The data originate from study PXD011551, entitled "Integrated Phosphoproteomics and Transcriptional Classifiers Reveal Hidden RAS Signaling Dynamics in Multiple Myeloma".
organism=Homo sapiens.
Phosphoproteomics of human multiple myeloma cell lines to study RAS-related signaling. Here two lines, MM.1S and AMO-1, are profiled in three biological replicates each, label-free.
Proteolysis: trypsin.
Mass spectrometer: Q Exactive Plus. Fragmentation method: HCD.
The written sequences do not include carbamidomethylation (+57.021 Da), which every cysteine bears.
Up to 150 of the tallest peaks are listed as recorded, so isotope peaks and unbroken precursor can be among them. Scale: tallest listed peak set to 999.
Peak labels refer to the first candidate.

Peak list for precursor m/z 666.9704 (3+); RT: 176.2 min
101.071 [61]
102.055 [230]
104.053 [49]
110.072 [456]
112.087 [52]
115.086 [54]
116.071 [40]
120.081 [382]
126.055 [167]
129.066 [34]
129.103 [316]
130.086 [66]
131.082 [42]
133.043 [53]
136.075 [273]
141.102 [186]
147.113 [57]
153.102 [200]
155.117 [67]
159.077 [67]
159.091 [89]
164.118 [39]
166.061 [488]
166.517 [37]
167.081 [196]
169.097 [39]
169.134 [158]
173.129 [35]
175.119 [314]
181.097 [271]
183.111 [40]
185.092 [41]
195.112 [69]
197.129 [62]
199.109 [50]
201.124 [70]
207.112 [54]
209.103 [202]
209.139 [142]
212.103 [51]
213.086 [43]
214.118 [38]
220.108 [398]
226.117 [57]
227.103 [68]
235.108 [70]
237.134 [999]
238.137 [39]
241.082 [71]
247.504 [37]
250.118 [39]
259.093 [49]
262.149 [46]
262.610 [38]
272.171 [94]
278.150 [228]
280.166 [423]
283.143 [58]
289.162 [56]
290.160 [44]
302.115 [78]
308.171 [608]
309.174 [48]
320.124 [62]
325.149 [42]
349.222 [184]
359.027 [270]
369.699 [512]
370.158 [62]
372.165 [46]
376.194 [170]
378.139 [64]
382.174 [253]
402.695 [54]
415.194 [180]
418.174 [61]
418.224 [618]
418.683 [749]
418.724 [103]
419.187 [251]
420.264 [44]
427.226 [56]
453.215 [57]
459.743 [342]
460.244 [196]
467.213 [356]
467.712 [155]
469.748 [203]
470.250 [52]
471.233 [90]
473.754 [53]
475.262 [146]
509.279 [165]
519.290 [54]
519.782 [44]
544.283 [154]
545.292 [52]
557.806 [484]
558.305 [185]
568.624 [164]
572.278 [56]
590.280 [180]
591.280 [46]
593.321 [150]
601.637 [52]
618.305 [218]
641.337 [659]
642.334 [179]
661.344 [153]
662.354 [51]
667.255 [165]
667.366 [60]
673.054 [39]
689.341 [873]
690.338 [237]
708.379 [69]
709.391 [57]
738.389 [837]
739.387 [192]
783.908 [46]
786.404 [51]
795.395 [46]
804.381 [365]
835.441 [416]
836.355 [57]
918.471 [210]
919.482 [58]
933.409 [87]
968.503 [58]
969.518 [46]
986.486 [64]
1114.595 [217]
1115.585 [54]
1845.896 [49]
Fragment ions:
ion	m/z
imm. H	110.07
imm. R-NH3	112.09
imm. F	120.08
imm. Y	136.08
AP-CO internal	141.10
AP internal	169.10
PV-CO internal	169.13
y1	175.12
PP internal	195.11
PV internal	197.13
AY-CO internal	207.11
HA internal	209.10
a2	209.14
VGG internal	214.12
AY internal	235.11
b2	237.13
b2 M+1	238.14
y2	262.15
b3-H2O	290.16
b3	308.17
b3 M+1	309.17
y8-H3PO4²⁺	369.70
y7²⁺	370.16
HAY internal	372.17
y4	376.19
PVT(ph) internal	378.14
AYF internal	382.17
y9-H3PO4²⁺	418.22
y8²⁺	418.68
y9-H3PO4²⁺ M+1	418.72
y8²⁺ M+1	419.19
b4-H2O	453.22
y9²⁺	467.21
y9²⁺ M+1	467.71
b4	471.23
y5	475.26
y6-H3PO4	544.28
b5	618.31
y7-H3PO4	641.34
a6	661.34
b6	689.34
b6 M+1	690.34
y8-H3PO4	738.39
y8-H3PO4 M+1	739.39
b7	786.40
y9-H3PO4	835.44
y8	836.36
y9	933.41
b9-H3PO4	968.50
Best candidate: VHAYFAPVT(ph)PPPS(ph)VGGSR
Probability correct: 99%
Mods: phosphorylation on T9 and phosphorylation on S13 | Precursor mass error: +4.6 ppm | Explained intensity: 55% | Backbone bonds with an ion: 13 of 17 | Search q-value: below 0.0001 | Organism: Homo sapiens | Order not fixed by the main ion series: V1-H2, V8-T9, P12-S13